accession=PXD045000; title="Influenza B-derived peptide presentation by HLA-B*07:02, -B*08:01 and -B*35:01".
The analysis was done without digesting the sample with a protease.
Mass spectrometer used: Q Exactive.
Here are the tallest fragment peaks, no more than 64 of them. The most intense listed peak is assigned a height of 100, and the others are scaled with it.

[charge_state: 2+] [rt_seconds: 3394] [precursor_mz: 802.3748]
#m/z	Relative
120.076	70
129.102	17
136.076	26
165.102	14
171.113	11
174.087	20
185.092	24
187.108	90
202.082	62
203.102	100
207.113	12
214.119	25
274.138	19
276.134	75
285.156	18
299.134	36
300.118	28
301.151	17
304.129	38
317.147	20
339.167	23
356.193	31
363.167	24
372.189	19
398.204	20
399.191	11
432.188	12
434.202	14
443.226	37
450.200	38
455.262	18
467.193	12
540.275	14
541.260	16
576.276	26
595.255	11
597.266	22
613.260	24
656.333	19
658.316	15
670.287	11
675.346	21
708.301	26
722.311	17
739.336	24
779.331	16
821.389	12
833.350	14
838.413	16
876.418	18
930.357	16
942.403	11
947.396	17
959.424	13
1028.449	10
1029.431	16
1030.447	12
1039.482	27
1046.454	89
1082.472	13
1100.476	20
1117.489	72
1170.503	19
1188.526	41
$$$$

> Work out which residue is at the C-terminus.
It is proline (P).

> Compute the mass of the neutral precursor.
Neutral mass = 2 × (m/z − 1.00728) = 1602.735 Da.

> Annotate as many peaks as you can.
y2 = 203.102, b9 = 1046.454, FQ internal = 276.134, b10 = 1117.489, NS internal = 202.082, b11 = 1188.526, b3-H2O = 304.129, b4 = 450.200, y3-H2O = 299.134, NVAA internal = 356.193, y3-NH3 = 300.118, Y immonium = 136.076, NV internal = 214.119, y2-H2O = 185.092, b5 = 613.260, SFQ internal = 363.167, b10-NH3 = 1100.476, NS-CO internal = 174.087, y4-H2O = 398.204, y3 = 317.147, AVNS internal = 372.189, b11-H2O = 1170.503, NVA internal = 285.156, VNS internal = 301.151, b8 = 947.396, y6-NH3 = 541.260, b9-NH3 = 1029.431, b8-NH3 = 930.357, y6-H2O = 540.275, b7 = 833.350, GYNV internal = 434.202, b4-H2O = 432.188, b5-H2O = 595.255, VA internal = 171.113, y4-NH3 = 399.191, b6 = 670.287, b9-H2O = 1028.449

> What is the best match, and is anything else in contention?
SSFQYGYNVAAVNSP, 99%

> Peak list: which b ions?
b4, b5, b6, b7, b8, b9, b10 and b11.

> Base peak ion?
m/z 203.102 represents y2, namely the last 2 residues (SP), charge 1+.

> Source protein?
Solute carrier family 2, facilitated glucose transporter member 5 (SLC2A5, P22732), residues 28 to 42.